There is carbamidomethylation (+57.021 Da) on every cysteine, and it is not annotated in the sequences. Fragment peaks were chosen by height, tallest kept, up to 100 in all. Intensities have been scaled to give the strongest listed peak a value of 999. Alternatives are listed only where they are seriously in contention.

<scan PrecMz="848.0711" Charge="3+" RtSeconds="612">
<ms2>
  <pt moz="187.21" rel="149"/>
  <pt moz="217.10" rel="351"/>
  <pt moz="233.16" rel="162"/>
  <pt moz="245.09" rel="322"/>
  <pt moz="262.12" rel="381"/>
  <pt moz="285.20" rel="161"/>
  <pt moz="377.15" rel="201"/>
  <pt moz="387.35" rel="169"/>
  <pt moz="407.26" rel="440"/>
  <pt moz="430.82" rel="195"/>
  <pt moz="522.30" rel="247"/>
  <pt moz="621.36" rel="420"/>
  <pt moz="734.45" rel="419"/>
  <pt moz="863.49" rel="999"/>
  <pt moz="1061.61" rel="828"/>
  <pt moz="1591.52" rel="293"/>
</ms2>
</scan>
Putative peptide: FNDM[+15.9949]AGNEEAKEEVVEIVDFLK 0.90
Modified residues: oxidation on M4 | Elemental formula: C111H172N26O40S | Error: -1.2 ppm | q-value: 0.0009 | Protein match: ATP-dependent zinc metalloprotease FtsH (ftsH, P71408) | Protein positions: 169-190 | Protein's organism: Helicobacter pylori | Neutral mass: 2541.191 Da | Order not shown by the fragments: F1-N2, M4-E13, F20-K22
Annotation: y7 at 863.49; y9 at 1061.61; y3 at 407.26; y5 at 621.36; y6 at 734.45; b2 at 262.12; b2-NH3 at 245.09; y4 at 522.30; b3 at 377.15

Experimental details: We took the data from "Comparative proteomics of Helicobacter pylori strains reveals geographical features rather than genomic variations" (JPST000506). Recorded for this sample: organism: Helicobacter pylori. The sample was digested using trypsin.